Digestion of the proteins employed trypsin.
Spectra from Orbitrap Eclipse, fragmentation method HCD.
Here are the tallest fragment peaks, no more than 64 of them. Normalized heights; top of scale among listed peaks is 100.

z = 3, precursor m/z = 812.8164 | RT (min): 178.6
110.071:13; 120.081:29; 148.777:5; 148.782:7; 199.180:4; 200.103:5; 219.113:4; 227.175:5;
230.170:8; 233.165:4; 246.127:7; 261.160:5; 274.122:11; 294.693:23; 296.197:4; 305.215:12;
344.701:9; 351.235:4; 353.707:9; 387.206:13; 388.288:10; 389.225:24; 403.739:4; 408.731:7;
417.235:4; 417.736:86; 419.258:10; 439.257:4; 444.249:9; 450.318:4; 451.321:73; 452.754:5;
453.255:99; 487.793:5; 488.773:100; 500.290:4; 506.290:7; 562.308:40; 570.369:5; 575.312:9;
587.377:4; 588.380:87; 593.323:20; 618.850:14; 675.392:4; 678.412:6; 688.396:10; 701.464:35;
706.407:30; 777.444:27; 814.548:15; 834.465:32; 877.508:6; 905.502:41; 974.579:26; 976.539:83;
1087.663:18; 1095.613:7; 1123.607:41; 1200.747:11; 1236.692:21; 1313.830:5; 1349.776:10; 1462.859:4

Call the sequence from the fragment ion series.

The neutral mass is 2435.427 Da for the 3+ precursor at m/z 812.8164.

y series, read from the C-terminus, beginning at water plus a proton (19.018):
y1 451.321: +432.303 = K(+304.21)
y2 588.380: +137.059 = H
y3 701.464: +113.084 = L/I
y4 814.548: +113.084 = L/I
y5 974.579: +160.031 = C(+57.02)
y6 1087.663: +113.084 = L/I
y7 1200.747: +113.084 = L/I
y8 1313.830: +113.083 = L/I
Intact peptide (MH+) less the final y ion: 1122.60 = unidentified residues

b series, N-terminal residue first, counted from a proton (1.007):
b1 419.258: +418.251 = N with the terminal +304.21
b2 506.290: +87.032 = S
b3 593.323: +87.033 = S
b4 706.407: +113.084 = L/I
b5 777.444: +71.037 = A
b6 834.465: +57.021 = G
b7 905.502: +71.037 = A
b8 976.539: +71.037 = A
b9 1123.607: +147.068 = F
b10 1236.692: +113.085 = L/I
b11 1349.776: +113.084 = L/I
b12 1462.859: +113.083 = L/I

[TMTpro]-NSSLAGAAFLLLC[Carbamidomethyl]LLHK[TMTpro] is the matched peptide, and its calculated mass is 2435.422 Da. The steps do not tell L from I, so the letters chosen there are not shown by the ladders.

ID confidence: 0.99
Marked peaks:
- 110.071: Imm-H
- 120.081: Imm-F
- 199.180: LL-CO internal
- 200.103: AGA internal
- 219.113: AF internal
- 227.175: LL internal
- 233.165: FL-CO internal
- 246.127: LC[Carbamidomethyl]-CO internal
- 261.160: FL internal
- 274.122: LC[Carbamidomethyl] internal
- 294.693: y2++
- 305.215: intact tag
- 351.235: y3++
- 387.206: LLC[Carbamidomethyl] internal
- 419.258: b1
- 451.321: y1
- 487.793: y5++
- 500.290: LLLC[Carbamidomethyl] internal
- 506.290: b2
- 570.369: y2-H2O
- 575.312: b3-H2O
- 588.380: y2
- 593.323: b3
- 678.412: a4
- 688.396: b4-H2O
- 701.464: y3
- 706.407: b4
- 777.444: b5
- 814.548: y4
- 834.465: b6
- 877.508: a7
- 905.502: b7
- 974.579: y5
- 976.539: b8
- 1087.663: y6
- 1095.613: a9
- 1123.607: b9
- 1200.747: y7
- 1236.692: b10
- 1313.830: y8
- 1349.776: b11
- 1462.859: b12